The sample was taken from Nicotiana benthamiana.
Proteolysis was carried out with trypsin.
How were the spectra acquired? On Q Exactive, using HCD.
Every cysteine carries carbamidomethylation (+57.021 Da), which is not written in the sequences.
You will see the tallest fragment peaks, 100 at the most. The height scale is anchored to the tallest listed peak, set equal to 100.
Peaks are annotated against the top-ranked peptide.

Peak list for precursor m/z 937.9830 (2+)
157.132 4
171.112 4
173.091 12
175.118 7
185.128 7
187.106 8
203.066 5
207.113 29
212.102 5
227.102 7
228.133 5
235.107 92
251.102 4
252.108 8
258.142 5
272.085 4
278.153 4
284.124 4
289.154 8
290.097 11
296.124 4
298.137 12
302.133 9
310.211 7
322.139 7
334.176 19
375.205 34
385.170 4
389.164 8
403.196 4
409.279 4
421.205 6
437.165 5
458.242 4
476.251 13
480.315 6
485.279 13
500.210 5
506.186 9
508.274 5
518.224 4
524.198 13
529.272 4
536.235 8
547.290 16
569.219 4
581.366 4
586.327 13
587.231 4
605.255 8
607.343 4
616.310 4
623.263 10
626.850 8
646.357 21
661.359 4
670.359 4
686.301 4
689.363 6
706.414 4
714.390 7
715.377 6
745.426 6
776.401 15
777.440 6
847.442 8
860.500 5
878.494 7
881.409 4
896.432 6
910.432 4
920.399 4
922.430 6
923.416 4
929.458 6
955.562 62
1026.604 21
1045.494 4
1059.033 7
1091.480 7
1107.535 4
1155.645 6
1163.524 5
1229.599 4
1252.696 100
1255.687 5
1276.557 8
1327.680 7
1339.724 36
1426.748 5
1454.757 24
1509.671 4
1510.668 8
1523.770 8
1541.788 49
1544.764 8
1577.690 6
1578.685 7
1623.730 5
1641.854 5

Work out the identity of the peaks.
278.153  y(2)
375.205  y(3)
476.251  y(4)
547.290  y(5)
646.357  y(6)
745.426  y(7)
955.562  y(9)
1026.604  y(10)
1155.645  y(11)
1252.696  y(12)
626.850  y(12)^2+
1339.724  y(13)
670.359  y(13)^2+
1454.757  y(14)
1541.788  y(15)
235.107  b(2)
334.176  b(3)
421.205  b(4)
536.235  b(5)
623.263  b(6)
920.399  b(9)
1229.599  b(12)
458.242  y(4)-18
661.359  y(13)-18^2+
1523.770  y(15)-18
847.442  y(17)-18^2+
403.196  b(4)-18
518.224  b(5)-18
605.255  b(6)-18
207.113  a(2)
929.458  precursor-17^2+
171.112  internal AV
173.091  internal AT
187.106  internal VS
203.066  internal SD
227.102  internal PE
258.142  internal AVS
272.085  internal SDS-18
284.124  internal VSD-18
290.097  internal SDS
298.137  internal PEA
302.133  internal VSD
310.211  internal PLV
385.170  internal SPEA
389.164  internal VSDS
409.279  internal PLVV
480.315  internal PLVVA
508.274  internal PEAPL
581.366  internal PLVVAT
607.343  internal PEAPLV

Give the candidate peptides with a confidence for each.
1) YAVSDSPEAPLVVATPMK (0.99)